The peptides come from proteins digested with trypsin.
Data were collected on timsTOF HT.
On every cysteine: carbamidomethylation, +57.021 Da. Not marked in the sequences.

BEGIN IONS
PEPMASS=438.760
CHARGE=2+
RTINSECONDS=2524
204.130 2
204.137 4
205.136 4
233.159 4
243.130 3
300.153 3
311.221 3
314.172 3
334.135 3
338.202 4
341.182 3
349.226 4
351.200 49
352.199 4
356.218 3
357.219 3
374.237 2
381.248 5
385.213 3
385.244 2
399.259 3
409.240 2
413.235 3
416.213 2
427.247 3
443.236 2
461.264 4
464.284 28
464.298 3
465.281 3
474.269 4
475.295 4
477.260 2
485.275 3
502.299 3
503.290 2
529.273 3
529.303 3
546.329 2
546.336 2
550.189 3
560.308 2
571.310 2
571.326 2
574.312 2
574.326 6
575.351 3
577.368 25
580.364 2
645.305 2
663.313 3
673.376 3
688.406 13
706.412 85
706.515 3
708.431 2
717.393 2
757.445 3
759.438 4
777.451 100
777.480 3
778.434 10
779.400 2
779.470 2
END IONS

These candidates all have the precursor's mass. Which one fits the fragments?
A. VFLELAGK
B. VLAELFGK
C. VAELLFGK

Final answer: C, VAELLFGK. Match counts for b and y ions: 2 for A, 5 for B and 8 for C.

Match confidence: almost certain
Fragment ions:
* 204.137 = y2
* 243.130 = internal EL
* 300.153 = b3
* 314.172 = internal AEL
* 351.200 = y3
* 356.218 = internal ELL
* 385.244 = a4
* 413.235 = b4
* 464.284 = y4
* 577.368 = y5
* 673.376 = b6
* 688.406 = y6-H2O
* 706.412 = y6
* 759.438 = y7-H2O
* 777.451 = y7